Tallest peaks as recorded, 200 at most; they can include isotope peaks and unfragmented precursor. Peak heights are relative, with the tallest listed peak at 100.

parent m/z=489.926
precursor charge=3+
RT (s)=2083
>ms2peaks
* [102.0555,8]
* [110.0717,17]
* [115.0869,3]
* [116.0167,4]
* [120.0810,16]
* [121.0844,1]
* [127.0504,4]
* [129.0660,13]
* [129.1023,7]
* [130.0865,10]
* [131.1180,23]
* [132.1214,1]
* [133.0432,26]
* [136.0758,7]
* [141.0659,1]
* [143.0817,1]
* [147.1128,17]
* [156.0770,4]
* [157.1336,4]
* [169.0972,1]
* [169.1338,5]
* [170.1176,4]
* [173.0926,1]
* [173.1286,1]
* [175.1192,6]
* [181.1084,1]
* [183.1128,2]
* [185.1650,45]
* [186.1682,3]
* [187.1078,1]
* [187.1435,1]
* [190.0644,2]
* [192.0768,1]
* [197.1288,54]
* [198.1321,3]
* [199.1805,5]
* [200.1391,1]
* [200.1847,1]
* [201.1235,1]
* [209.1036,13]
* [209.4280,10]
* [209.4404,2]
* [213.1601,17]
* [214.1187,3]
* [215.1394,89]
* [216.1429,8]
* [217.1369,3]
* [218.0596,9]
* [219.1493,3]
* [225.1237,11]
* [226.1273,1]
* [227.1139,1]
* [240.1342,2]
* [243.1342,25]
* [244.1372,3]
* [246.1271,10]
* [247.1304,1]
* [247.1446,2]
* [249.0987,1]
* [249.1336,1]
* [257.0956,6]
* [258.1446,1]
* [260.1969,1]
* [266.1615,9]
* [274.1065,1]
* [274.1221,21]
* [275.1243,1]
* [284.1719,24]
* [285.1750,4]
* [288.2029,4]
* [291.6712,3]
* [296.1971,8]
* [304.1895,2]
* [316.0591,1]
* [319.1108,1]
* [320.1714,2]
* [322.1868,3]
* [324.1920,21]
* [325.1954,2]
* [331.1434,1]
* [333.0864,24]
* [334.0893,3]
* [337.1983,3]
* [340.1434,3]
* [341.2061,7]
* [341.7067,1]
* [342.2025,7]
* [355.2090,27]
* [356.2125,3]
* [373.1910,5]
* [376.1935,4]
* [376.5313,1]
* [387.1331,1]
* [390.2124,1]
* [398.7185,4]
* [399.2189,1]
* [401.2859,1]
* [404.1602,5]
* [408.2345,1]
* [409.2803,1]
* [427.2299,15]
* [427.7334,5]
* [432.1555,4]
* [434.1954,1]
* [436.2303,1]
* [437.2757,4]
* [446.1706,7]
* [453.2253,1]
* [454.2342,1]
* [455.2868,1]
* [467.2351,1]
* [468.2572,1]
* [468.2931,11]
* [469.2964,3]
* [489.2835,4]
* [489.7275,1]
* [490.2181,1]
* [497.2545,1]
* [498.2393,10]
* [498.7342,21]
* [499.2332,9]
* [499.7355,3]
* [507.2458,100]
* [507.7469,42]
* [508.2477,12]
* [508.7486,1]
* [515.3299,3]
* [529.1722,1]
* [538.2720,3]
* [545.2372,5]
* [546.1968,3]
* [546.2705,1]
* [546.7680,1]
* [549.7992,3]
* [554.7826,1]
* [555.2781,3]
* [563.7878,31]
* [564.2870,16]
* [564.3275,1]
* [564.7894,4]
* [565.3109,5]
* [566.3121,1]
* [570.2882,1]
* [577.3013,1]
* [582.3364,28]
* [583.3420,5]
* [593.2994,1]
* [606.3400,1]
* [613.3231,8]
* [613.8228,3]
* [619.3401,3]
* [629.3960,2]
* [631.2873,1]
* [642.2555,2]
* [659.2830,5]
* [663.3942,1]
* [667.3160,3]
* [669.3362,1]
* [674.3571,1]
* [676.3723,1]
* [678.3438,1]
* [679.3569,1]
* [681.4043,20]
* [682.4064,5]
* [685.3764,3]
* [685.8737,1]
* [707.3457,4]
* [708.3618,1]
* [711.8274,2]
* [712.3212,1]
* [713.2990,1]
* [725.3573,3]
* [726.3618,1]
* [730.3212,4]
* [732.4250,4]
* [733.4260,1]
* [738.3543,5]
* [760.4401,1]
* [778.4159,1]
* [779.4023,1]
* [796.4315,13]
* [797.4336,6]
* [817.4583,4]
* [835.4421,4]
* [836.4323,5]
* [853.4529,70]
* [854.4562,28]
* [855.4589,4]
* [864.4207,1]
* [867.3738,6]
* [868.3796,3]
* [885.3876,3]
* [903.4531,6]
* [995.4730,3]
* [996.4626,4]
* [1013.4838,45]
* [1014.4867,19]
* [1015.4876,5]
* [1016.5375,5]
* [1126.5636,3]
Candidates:
  EIVLC(+57.02)GDVNIAHK (prob. 99%)
Mods: carbamidomethylation on C5
Calculated mass: 1466.7551 Da
Observed mass: 1466.756 Da
Residues whose order the peaks leave open: E1-I2
Peak identities: a1 102.0555, imm(H) 110.0717, y1-H2O 129.1023, y1-NH3 130.0865, imm(C(cam)) 133.0432, y1 147.1128, AH-CO internal 181.1084, IV-CO internal 185.1650, IV-CO internal isotope 186.1682, C(+57.02)G-CO internal 190.0644, AH internal 209.1036, IV internal 213.1601, VN internal 214.1187, a2 215.1394, a2 isotope 216.1429, C(+57.02)G internal 218.0596, b2-H2O 225.1237, b2-H2O isotope 226.1273, b2 243.1342, b2 isotope 244.1372, LC(+57.02)-CO internal 246.1271, LC(+57.02)-CO internal isotope 247.1304, y2-H2O 266.1615, LC(+57.02) internal 274.1221, LC(+57.02) internal isotope 275.1243, y2 284.1719, y2 isotope 285.1750, y5++ 291.6712, IAH internal 322.1868, b3-H2O 324.1920, b3-H2O isotope 325.1954, LC(+57.02)G internal 331.1434, C(+57.02)GD internal 333.0864, C(+57.02)GD internal isotope 334.0893, y3-H2O 337.1983, y6++ 341.2061, y6++ isotope 341.7067, b3 342.2025, y3 355.2090, y3 isotope 356.2125, VLC(+57.02) internal 373.1910, y10+++ 376.1935, y10+++ isotope 376.5313, y7++ 398.7185, y7++ isotope 399.2189, y8++ 427.2299, y8++ isotope 427.7334, C(+57.02)GDV internal 432.1555, NIAH internal 436.2303, b4-H2O 437.2757, LC(+57.02)GD internal 446.1706, b4 455.2868, y4 468.2931, y4 isotope 469.2964, y9-H2O++ 498.2393, y9-NH3++ 498.7342, y9-NH3++ isotope 499.2332, y9-NH3++ 2nd isotope 499.7355, y9++ 507.2458, y9++ isotope 507.7469, y9++ 2nd isotope 508.2477, y9++ 3rd isotope 508.7486, y10-H2O++ 554.7826, y10-NH3++ 555.2781, y10++ 563.7878, y10++ isotope 564.2870, y10++ 2nd isotope 564.7894, y5-NH3 565.3109, y5 582.3364, y5 isotope 583.3420, y11++ 613.3231, y11++ isotope 613.8228, y6 681.4043, y6 isotope 682.4064, y7-H2O 778.4159, y7-NH3 779.4023, y7 796.4315, y7 isotope 797.4336, y8-H2O 835.4421, y8-NH3 836.4323, y8 853.4529, y8 isotope 854.4562, y8 2nd isotope 855.4589, y9-H2O 995.4730, y9-NH3 996.4626, y9 1013.4838, y9 isotope 1014.4867, y9 2nd isotope 1015.4876, y10 1126.5636
Apparently also in the isolation window: IMAHISGDENLLR [z=3] - y1 175.1192, y2 288.2029, y3 401.2859, b4 453.2253, y4 515.3299, b5 566.3121, y8 903.4531, y9 1016.5375

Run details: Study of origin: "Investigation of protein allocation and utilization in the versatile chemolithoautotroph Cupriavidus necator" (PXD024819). Species: Cupriavidus necator H16. Sample details: strain: H16 (DSM 428); genome: GCA_000009285.2; material: whole cells; setting: chemostat steady state; medium: minimal medium, ammonium limitation (fructose carbon source); dilution rate: 0.20 per hour. The peptides result from digestion with trypsin. Fragment spectra were generated by HCD and measured on Q Exactive HF.